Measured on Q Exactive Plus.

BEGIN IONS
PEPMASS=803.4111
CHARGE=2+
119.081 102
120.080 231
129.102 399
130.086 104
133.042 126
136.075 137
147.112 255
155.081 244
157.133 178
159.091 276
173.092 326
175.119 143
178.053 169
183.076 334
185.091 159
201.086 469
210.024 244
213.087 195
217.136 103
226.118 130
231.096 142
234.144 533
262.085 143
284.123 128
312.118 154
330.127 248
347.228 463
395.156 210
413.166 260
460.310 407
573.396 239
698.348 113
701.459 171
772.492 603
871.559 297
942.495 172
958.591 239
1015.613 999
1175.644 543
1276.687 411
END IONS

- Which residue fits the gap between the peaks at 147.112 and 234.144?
  The residue matching the gap of 87.032 is serine (S), residue mass 87.032.

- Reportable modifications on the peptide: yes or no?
  Yes, as follows: carbamidomethylation on C5.

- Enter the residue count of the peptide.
  15 residues in total.

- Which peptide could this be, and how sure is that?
  #1 EAETC[+57.0215]GSVAQLLLSK	firm

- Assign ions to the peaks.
  129.102	y1-H2O
130.086	y1-NH3
133.042	C(cam) immonium
147.112	y1
173.092	a2
183.076	b2-H2O
201.086	b2
213.087	internal ET-H2O
231.096	internal ET
234.144	y2
262.085	internal TC[+57.0215]
312.118	b3-H2O
330.127	b3
347.228	y3
413.166	b4-H2O
460.310	y4
573.396	y5
701.459	y6
772.492	y7
871.559	y8
958.591	y9
1015.613	y10
1175.644	y11
1276.687	y12

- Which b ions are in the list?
  b2 and b3.

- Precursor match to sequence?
  Calc. m/z 803.4113, error -0.2 ppm.